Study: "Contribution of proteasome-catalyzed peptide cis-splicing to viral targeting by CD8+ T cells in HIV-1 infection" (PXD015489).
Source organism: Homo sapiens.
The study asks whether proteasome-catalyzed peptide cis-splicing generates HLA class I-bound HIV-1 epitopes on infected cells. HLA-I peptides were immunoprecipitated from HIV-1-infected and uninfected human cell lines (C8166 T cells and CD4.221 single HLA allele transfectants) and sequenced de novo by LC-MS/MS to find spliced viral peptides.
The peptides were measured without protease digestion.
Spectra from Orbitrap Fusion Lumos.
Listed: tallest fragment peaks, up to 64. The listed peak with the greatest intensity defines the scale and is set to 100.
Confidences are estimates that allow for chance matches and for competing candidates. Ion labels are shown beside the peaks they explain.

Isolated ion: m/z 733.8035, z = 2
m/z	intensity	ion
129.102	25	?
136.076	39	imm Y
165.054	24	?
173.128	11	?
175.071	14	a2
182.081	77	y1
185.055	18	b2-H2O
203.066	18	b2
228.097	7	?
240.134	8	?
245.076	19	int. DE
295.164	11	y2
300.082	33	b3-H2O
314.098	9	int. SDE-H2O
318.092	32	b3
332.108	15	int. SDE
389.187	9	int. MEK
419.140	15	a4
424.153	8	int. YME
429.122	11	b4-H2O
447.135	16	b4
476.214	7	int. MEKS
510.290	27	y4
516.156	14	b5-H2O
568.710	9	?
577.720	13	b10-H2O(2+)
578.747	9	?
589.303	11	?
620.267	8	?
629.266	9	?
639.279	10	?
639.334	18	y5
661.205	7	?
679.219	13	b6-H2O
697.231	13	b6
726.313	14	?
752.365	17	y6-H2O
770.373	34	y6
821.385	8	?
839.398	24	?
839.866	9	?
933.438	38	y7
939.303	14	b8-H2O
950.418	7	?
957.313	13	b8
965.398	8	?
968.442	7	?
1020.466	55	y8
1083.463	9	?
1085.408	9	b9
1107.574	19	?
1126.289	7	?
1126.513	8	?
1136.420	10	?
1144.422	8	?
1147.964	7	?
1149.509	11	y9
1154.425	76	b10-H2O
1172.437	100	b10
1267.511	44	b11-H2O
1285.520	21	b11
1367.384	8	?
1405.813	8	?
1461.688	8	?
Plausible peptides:
1. DSDESYMEKSLY [99%]
Modifications: none | Molecular formula: C62H91N13O26S | Calculated monoisotopic mass: 1465.5919 Da | Precursor mass error: +0.4 ppm | Organism: Homo sapiens | Order taken from the database: D1-S2